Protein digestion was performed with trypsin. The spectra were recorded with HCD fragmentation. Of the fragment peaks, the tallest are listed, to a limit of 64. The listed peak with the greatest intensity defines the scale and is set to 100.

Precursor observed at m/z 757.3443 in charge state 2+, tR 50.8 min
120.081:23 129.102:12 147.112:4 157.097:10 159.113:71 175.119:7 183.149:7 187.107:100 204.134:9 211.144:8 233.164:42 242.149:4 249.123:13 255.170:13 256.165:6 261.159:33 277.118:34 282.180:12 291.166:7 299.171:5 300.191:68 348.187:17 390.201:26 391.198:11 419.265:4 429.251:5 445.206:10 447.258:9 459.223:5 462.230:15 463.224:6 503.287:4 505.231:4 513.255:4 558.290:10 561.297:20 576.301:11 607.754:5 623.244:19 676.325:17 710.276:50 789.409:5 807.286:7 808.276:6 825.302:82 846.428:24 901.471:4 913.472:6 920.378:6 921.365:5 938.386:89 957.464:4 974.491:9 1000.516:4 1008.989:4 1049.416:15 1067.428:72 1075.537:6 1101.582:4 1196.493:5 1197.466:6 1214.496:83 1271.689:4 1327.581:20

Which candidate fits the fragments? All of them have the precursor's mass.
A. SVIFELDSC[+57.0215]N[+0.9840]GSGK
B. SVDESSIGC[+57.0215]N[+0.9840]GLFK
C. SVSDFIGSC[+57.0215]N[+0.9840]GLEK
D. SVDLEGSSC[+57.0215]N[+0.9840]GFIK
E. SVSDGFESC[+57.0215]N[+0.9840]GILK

SVIFELDSC[+57.0215]N[+0.9840]GSGK, choice A.

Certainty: near certain
Annotation:
imm. F	120.081
y1-18	129.102
y1	147.112
a2	159.113
b2	187.107
y2	204.134
internal IF-28	233.164
internal FE-28	249.123
internal IF	261.159
internal FE	277.118
b3-18	282.180
y3	291.166
b3	300.191
y4	348.187
internal IFE	390.201
a4	419.265
b4-18	429.251
y5-18	445.206
b4	447.258
internal IFEL	503.287
internal FELD	505.231
b5-18	558.290
b5	576.301
y11(2+)	607.754
y6	623.244
y7	710.276
y8-18	807.286
y8-17	808.276
y8	825.302
y9-18	920.378
y9-17	921.365
y9	938.386
y10-18	1049.416
y10	1067.428
y11-18	1196.493
y11-17	1197.466
y11	1214.496
y12	1327.581